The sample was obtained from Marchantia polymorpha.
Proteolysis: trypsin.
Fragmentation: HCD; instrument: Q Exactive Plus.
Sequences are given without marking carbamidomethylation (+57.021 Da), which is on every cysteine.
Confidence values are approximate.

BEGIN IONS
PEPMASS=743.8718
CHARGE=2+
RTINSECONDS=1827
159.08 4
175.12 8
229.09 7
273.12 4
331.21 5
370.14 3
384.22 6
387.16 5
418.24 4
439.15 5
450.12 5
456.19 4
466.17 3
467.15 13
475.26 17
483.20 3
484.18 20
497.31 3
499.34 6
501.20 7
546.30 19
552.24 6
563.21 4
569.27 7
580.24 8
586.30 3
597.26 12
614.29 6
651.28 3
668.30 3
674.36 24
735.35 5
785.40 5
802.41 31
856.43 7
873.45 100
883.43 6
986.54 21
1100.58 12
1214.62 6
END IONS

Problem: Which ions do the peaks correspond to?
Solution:
m/z 175.12: y(1) +R
m/z 331.21: y(3) +GV
m/z 418.24: y(4) +S
m/z 475.26: y(5) +G
m/z 546.30: y(6) +A
m/z 674.36: y(7) +Q
m/z 802.41: y(8) +Q
m/z 873.45: y(9) +A
m/z 986.54: y(10) +I
m/z 1100.58: y(11) +N
m/z 1214.62: y(12) +N
m/z 159.08: b(2) +TG
m/z 273.12: b(3) +N
m/z 387.16: b(4) +N
m/z 501.20: b(5) +N
m/z 614.29: b(6) +I
m/z 785.40: y(8)-NH3
m/z 856.43: y(9)-NH3
m/z 370.14: b(4)-NH3
m/z 483.20: b(5)-H2O
m/z 484.18: b(5)-NH3
m/z 597.26: b(6)-NH3
m/z 668.30: b(7)-NH3
m/z 586.30: a(6)
m/z 735.35: prec-NH3++
m/z 229.09: internal-NN

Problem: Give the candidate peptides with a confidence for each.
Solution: TGNNNIAQQAGSGVR [99%]

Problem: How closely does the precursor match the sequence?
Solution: With a calculated m/z of 743.8715, the error comes to +0.4 ppm.

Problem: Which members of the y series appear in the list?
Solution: y1, y3, y4, y5, y6, y7, y8, y9, y10, y11 and y12.

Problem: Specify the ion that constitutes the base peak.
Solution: The signal at m/z 873.45 is annotated y(9): the last 9 residues (AQQAGSGVR), charge 1+.

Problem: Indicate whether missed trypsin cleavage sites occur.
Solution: Zero.